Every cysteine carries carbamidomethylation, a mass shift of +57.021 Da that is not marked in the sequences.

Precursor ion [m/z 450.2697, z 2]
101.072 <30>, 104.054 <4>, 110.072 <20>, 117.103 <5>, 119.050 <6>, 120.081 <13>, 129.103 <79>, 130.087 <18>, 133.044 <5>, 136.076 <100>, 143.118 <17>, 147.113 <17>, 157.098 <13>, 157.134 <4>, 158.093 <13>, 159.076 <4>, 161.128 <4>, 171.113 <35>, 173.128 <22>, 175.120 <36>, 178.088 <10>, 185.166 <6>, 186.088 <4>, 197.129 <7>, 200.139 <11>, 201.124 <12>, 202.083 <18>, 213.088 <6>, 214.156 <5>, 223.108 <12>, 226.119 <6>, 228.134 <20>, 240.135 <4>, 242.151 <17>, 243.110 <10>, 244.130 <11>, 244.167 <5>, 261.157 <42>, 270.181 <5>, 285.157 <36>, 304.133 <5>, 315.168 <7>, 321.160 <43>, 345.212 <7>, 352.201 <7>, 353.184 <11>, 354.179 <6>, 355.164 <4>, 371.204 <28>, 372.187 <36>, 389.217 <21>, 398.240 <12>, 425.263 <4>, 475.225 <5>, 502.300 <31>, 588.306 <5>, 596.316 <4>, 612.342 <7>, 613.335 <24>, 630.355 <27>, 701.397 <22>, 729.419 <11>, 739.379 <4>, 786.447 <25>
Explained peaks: y1 147.113; y2 261.157; y3 389.217; y4 502.300; y5 630.355; y6 729.419; y7 786.447; b2 171.113; b3 270.181; b4 398.240; y1-H2O 129.103; y1-NH3 130.087; y2-NH3 244.130; y3-H2O 371.204; y3-NH3 372.187; y5-NH3 613.335; a2 143.118; GVQ internal 285.157; imm Q 101.072
ID: LGVQIQNK [0.99]
Modified residues: none
Formula: C39H70N12O12
Precursor error: +1.4 ppm
Bond coverage: 7 of 7
Neutral mass: 898.525 Da

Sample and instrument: The sample derives from Neurospora crassa. The sample: strain: FGSC 2489; genotype: wild type; medium: Vogel's salts, pre-grown on 2% sucrose; treatment: cellobiose; dose: 0.5%; time: 2 minute. The proteins had been digested by trypsin. MS instrument: Q Exactive.